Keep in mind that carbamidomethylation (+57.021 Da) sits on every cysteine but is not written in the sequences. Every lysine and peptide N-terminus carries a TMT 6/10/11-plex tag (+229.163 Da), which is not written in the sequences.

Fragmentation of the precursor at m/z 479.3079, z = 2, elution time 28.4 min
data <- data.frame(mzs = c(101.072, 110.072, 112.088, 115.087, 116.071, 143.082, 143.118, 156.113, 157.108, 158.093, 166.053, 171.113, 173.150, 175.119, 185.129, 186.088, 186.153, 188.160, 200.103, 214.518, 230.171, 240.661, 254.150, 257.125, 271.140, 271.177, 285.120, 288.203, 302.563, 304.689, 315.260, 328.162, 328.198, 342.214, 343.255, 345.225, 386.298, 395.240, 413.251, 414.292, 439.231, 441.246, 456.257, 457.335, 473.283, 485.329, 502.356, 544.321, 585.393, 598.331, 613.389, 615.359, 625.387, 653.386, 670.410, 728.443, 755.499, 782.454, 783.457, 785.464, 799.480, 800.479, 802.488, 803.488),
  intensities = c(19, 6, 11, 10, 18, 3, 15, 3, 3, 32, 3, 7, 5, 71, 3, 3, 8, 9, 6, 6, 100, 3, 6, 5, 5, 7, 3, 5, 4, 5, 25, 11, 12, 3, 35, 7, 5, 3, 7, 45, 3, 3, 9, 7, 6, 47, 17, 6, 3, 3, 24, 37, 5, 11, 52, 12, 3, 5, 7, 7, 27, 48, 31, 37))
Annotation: 101.07 Imm-Q, 112.09 Imm-R-NH3, 115.09 int(AA-CO), 143.08 int(AA), 143.12 int(GI-CO), 157.11 y1-H2O, 158.09 y1-NH3, 171.11 int(GI), 175.12 y1, 186.09 int(QG), 200.10 int(AQ), 230.17 whole tag, 257.13 int(AQG), 271.14 int(AAQ), 271.18 y2-NH3, 288.20 y2, 315.26 a1, 328.16 int(AAQG), 328.20 y3-NH3, 343.26 b1, 345.23 y3, 386.30 a2, 414.29 b2, 456.26 y4-NH3, 457.34 a3, 473.28 y4, 485.33 b3, 544.32 y5, 585.39 a4, 598.33 y6-NH3, 613.39 b4, 615.36 y6, 653.39 b5-NH3, 670.41 b5
Peptide call: IAAQGIR
Probability correct: 0.98
Elemental formula: C39[13C]4H77N12[15N]O11 | Calculated mass: 956.5970 Da | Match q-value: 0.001

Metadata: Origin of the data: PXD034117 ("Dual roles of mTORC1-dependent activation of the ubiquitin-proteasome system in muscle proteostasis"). The sample analysed here came from Mus musculus. The protease used was trypsin. Data acquired on Q Exactive HF.